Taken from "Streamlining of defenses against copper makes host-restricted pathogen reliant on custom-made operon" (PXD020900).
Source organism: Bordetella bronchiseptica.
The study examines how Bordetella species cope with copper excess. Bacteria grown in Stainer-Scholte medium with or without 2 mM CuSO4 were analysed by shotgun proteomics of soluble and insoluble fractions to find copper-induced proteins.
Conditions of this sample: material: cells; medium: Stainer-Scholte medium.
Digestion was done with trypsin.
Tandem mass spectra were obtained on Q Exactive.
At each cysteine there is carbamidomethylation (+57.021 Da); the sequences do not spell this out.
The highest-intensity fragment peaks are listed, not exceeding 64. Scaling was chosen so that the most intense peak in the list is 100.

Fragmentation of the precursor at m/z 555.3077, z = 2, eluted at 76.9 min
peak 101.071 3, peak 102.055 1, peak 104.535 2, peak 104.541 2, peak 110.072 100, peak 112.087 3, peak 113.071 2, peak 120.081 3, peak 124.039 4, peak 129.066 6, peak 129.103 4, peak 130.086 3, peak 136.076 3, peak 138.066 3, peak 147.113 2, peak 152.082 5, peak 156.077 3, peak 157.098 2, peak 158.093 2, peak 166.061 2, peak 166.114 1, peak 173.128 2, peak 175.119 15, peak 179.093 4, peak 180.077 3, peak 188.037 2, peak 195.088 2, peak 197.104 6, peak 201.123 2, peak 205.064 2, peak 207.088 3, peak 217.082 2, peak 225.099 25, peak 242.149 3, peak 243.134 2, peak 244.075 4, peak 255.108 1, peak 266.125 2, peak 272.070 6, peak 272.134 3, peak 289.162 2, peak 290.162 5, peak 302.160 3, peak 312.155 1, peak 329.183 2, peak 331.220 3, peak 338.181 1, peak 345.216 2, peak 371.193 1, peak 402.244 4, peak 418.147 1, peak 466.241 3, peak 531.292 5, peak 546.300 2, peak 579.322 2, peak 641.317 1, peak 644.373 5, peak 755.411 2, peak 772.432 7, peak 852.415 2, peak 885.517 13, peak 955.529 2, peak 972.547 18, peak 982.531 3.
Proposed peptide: HSLQIEINR (99%)
PTMs: none
Calculated monoisotopic mass: 1108.5989 Da
Precursor mass error: +1.7 ppm
Intensity explained: 72%
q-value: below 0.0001
Source protein: N-formylglutamate amidohydrolase (L490_1739, A0ABR4RFR1)
Residues: 245-253
Precursor neutral mass: 1108.601 Da
Labelled peaks:
  110.072 immonium H
  225.099 b2
  972.547 y8
  175.119 y1
  885.517 y7
  772.432 y6
  197.104 a2
  644.373 y5
  531.292 y4
  402.244 y3
  207.088 b2-H2O
  242.149 int LQ
  272.134 y2-NH3
  101.071 immonium Q
  112.087 immonium R-NH3
  466.241 b4
  289.162 y2
  755.411 y6-NH3
  173.128 int SL-CO
  546.300 parent-H2O 2+
  329.183 int SLQ
  579.322 b5
  243.134 int IE
  201.123 int SL
  955.529 y8-NH3
  158.093 y1-NH3
  102.055 immonium E
  338.181 b3
  371.193 int QIE